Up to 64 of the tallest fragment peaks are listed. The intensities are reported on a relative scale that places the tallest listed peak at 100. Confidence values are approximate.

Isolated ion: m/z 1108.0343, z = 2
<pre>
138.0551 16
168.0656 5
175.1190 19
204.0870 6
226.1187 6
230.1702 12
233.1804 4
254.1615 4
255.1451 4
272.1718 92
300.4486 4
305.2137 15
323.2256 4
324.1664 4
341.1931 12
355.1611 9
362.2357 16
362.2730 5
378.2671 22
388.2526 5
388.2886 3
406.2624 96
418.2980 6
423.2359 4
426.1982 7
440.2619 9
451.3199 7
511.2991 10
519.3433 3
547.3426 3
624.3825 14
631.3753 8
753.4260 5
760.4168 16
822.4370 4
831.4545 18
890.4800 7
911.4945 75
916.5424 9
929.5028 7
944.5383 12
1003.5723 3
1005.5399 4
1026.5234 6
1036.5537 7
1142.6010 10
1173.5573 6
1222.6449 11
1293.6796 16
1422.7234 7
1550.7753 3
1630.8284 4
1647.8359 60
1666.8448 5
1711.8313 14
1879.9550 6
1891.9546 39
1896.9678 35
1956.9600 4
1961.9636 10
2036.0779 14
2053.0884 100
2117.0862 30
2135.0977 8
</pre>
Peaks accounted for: 175.12 (y1 +R), 272.17 (y2 +P), 406.26 (b1 +[+304.2071]-T), 631.38 (b3 +PQ), 760.42 (b4 +E), 831.45 (b5 +A), 944.54 (b6 +I), 254.16 (y2-H2O), 255.15 (y2-NH3), 341.19 (y3-H3PO4), 440.26 (y4-H3PO4), 511.30 (y5-H3PO4), 624.38 (y6-H3PO4), 753.43 (y7-H3PO4), 911.49 (y9-H3PO4), 1026.52 (y10-H3PO4), 1173.56 (y11-H3PO4), 1711.83 (y16-H3PO4), 1142.60 (b8-CH4SO), 378.27 (a1), 916.54 (a6), 226.12 (internal PQ), 355.16 (internal PQE), 426.20 (internal PQEA), 305.21 (tag ion)
First choice: [+304.2071]-TPQEAIM[+15.9949]DGTEIAVS[+79.9663]PR - 0.99
Calculated monoisotopic mass: 2214.0564 Da | Mass error: -1.1 ppm | Bonds covered: 7 of 16 | Protein match: E3 ubiquitin-protein ligase RING1 (RING1, Q06587) | Protein's organism: Homo sapiens | Measured neutral mass: 2214.054 Da | Residues whose order the peaks leave open: P2-Q3, M7-S15

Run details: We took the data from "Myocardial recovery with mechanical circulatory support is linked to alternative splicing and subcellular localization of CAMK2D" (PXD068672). Source species: Homo sapiens. SP3 digestion with Lys-C/trypsin, serial TiO2 then Fe-NTA phosphopeptide enrichment, TMTpro labelling, high-pH reversed-phase fractionation into 12 fractions, nanoLC C18 on Q Exactive HF-X, MS2 by HCD. Sample conditions: material: left ventricular myocardium. Digestion of the proteins employed trypsin. The instrument in this experiment was Q Exactive HF-X. Processing: isotope clusters collapsed and converted to charge 1; other peaks left as measured.